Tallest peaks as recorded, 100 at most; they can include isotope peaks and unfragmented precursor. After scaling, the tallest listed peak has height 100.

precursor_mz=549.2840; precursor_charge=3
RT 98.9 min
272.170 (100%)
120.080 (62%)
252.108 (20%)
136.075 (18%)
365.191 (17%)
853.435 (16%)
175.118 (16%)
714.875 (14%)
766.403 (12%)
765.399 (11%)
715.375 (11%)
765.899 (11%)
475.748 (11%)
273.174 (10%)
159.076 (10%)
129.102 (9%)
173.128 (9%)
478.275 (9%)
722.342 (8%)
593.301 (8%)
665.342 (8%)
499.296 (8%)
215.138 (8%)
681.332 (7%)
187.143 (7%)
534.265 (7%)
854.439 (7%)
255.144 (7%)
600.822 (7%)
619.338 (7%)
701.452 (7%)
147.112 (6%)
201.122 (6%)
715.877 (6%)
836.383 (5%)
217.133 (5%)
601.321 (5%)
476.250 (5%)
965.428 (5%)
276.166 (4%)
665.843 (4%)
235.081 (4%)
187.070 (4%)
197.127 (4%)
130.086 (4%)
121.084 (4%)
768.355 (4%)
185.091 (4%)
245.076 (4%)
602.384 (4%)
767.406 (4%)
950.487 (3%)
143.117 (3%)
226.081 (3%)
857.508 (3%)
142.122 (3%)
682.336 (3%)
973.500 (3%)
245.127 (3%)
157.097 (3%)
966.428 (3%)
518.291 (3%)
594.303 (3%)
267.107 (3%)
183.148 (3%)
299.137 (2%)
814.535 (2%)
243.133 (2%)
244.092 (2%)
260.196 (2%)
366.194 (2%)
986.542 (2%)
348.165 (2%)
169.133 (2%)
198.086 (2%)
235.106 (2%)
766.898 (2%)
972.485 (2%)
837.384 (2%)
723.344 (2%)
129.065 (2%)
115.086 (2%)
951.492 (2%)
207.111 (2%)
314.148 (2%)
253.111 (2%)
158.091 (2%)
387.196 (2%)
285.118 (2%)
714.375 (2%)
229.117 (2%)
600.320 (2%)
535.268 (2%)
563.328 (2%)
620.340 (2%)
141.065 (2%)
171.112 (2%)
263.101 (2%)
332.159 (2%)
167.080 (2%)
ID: DASSIHYLM(ox)LPQVR
How sure: strong
Also possible: none in contention
Formula: C72H116N20O22S
Mass error: +0.5 ppm
Bond coverage: 3 of 13
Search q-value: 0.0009
From protein: Isoleucine--tRNA ligase, cytoplasmic (IARS1, A0A671U5C9)
Organism: Sparus aurata
Observed mass: 1644.830 Da
What each peak is: 175.118 y1, 499.296 y4, 187.070 b2, 158.091 y1-NH3, 159.076 a2, 136.075 Imm-Y

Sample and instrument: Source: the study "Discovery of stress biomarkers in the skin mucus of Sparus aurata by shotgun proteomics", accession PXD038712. Organism: Sparus aurata. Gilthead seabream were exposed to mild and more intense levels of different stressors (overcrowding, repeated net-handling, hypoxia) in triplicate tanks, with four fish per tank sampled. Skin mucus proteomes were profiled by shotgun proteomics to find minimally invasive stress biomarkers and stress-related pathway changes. Conditions of this sample: material: skin mucus; treatment: hypoxia. The proteins underwent trypsin digestion. Acquired on Q Exactive.